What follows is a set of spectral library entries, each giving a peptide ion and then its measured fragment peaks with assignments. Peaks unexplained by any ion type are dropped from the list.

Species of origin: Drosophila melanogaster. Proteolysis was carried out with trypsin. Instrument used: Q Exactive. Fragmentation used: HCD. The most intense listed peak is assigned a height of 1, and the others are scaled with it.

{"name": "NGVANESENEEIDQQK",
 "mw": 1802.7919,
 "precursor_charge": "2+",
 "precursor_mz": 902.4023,
 "ms2": [[101.071,0.074,"imm. Q"],[129.102,0.134,"y1-H2O"],[130.086,0.058,"y1-NH3"],[144.077,0.161,"a2"],[147.113,0.115,"y1"],[157.097,0.049,"int(GV)"],[172.072,0.924,"b2"],[186.088,0.111,"int(AN)"],[226.082,0.043,"int(NE-H2O)"],[243.146,0.146,"a3"],[244.093,0.168,"int(NE)"],[253.129,0.076,"b3-H2O"],[254.113,0.234,"b3-NH3"],[257.161,0.085,"y2-H2O"],[258.144,0.124,"y2-NH3"],[271.140,1.000,"b3"],[275.172,0.122,"y2"],[315.129,0.095,"int(ANE)"],[324.164,0.042,"b4-H2O"],[325.150,0.060,"b4-NH3"],[342.177,0.132,"b4"],[355.123,0.043,"int(ENE-H2O)"],[372.149,0.053,"int(DQQ)"],[373.135,0.083,"int(ENE)"],[385.220,0.134,"y3-H2O"],[386.203,0.247,"y3-NH3"],[403.229,0.154,"y3"],[439.194,0.078,"b5-NH3"],[460.168,0.043,"int(NESE)"],[501.233,0.071,"y4-NH3"],[518.257,0.498,"y4"],[568.238,0.137,"b6-NH3"],[585.263,0.049,"b6"],[631.341,0.247,"y5"],[760.385,0.176,"y6"],[889.430,0.116,"y7"],[1003.469,0.221,"y8"],[1132.515,0.157,"y9"],[1219.545,0.370,"y10"],[1330.586,0.050,"y11-H2O"],[1331.581,0.055,"y11-H2O 13C"],[1348.588,0.137,"y11"],[1462.629,0.182,"y12"],[1533.664,0.215,"y13"]]}
Certainty: 99%